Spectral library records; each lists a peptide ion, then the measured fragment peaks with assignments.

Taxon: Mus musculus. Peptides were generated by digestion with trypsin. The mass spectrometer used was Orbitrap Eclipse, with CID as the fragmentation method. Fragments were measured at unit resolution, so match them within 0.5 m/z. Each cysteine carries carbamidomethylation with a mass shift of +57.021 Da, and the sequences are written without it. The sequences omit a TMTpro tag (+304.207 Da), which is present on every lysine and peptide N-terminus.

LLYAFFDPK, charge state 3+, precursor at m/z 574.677
274.64 (74) "y2++" / 289.20 (15) / 332.22 (21) "y3++" / 383.18 (10) "b4++" / 402.45 (20) / 403.19 (14) / 410.22 (15) / 451.36 (42) "y1"
456.80 (77) "b5++" / 466.60 (18) / 501.89 (13) / 509.05 (18) / 511.99 (12) / 515.41 (48) / 516.52 (11) / 524.31 (27)
525.01 (25) / 525.74 (21) / 530.69 (67) "b6++" / 548.55 (100) "y2" / 560.37 (11) / 562.83 (20) / 566.05 (35) / 587.84 (20)
594.80 (48) / 636.34 (13) "b8++" / 660.13 (26) / 660.82 (20) / 663.31 (39) "y3" / 673.28 (17) / 674.31 (25) / 694.33 (14) "b3"
716.97 (27) / 717.81 (11) / 765.50 (56) "b4" / 820.47 (11) / 912.68 (42) "b5" / 934.31 (12) / 935.62 (31) / 1174.62 (28) "b7"
Confidence: high